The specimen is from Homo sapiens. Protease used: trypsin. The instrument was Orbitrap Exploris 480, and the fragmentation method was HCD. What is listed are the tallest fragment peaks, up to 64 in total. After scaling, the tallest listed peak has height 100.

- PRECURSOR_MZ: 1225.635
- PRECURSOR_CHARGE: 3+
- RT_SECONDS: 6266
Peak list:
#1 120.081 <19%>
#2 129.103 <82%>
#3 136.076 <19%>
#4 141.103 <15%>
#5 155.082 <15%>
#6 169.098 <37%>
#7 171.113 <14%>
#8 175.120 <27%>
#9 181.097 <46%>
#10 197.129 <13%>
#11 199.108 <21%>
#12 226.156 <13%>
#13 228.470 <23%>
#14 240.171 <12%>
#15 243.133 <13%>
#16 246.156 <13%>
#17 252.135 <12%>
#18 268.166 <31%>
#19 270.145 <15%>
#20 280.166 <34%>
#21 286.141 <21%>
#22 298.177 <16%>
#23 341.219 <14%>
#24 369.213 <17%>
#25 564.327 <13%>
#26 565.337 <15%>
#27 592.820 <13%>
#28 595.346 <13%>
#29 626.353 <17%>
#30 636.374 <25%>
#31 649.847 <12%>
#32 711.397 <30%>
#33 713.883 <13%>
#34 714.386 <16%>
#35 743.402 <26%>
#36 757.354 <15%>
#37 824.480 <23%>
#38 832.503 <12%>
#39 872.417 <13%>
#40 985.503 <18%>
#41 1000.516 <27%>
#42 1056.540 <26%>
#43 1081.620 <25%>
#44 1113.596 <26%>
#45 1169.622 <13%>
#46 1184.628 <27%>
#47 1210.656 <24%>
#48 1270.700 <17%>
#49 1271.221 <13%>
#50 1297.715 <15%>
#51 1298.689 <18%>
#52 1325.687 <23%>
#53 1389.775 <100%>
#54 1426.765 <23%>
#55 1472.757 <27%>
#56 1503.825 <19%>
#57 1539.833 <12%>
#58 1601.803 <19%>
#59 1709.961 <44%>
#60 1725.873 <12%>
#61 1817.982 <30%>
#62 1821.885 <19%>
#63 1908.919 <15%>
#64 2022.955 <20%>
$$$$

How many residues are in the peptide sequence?
Number of residues: 33.

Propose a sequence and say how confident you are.
KPPTFGDASVIALELLNSGYEFDEGSIIFNKFR - very strong

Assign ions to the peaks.
120.081 → immonium F
136.076 → immonium Y
175.120 → y1+
226.156 → b2+
341.219 → int(LLN)
564.327 → y4+
592.820 → b12++
711.397 → y5+
713.883 → b14++
714.386 → b14++ isotope
824.480 → y6+
1000.516 → b10+
1081.620 → y9+
1113.596 → b11+
1184.628 → b12+
1210.656 → y10+
1297.715 → b13+
1325.687 → y11+
1426.765 → b14+
1472.757 → y12+
1539.833 → b15+
1601.803 → y13+
1821.885 → y15+
1908.919 → y16+
2022.955 → y17+

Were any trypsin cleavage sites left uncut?
The chain stayed uncut after K31, which makes 1.

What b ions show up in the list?
b2, b10, b11, b12, b13, b14 and b15.

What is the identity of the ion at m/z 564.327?
The signal at m/z 564.327 corresponds to y4+, namely the last 4 residues (NKFR), charge 1+.